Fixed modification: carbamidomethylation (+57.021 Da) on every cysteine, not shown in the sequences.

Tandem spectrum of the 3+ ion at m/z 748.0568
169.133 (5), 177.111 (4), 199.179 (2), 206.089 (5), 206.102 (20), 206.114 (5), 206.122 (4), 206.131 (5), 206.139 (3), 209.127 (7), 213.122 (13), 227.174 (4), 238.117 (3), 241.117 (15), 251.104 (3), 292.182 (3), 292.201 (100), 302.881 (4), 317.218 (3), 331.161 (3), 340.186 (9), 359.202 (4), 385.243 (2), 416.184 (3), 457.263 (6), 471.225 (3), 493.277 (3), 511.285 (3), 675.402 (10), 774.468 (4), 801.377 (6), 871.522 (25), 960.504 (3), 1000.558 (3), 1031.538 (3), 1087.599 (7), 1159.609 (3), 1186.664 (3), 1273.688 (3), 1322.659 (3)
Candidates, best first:
* [Delta:H(2)C(2)]-DVVMTQTPASVSEPVGGTVTIK | 0.90
Mods: an acetaldehyde adduct on the N-terminus
Mass error: -3.4 ppm
Share of listed intensity explained: 34%
Bond coverage: 11 of 21
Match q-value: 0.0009
Observed mass: 2241.149 Da
Order taken from the database: D1-V2, T5-T7, P8-A9, G16-K22
Ion assignments:
169.133 5 none
177.111 4 none
199.179 2 none
206.089 5 none
206.102 20 none
206.114 5 none
206.122 4 none
206.131 5 none
206.139 3 none
209.127 7 none
213.122 13 a2
227.174 4 none
238.117 3 none
241.117 15 b2
251.104 3 none
292.182 3 none
292.201 100 none
302.881 4 none
317.218 3 none
331.161 3 internal TQT
340.186 9 b3
359.202 4 none
385.243 2 none
416.184 3 none
457.263 6 none
471.225 3 b4
493.277 3 none
511.285 3 internal PVGGTV
675.402 10 y7
774.468 4 y8
801.377 6 b7
871.522 25 y9
960.504 3 none
1000.558 3 y10
1031.538 3 none
1087.599 7 y11
1159.609 3 none
1186.664 3 y12
1273.688 3 y13
1322.659 3 none

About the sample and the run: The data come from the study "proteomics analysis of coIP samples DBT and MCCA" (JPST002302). Sample: Mus musculus. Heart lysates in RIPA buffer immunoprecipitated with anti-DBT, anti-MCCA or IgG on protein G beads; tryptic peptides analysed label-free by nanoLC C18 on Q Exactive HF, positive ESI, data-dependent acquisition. Sample details: treatment: anti-DBT antibody pull-down. The protease used was trypsin. Fragmentation technique: HCD.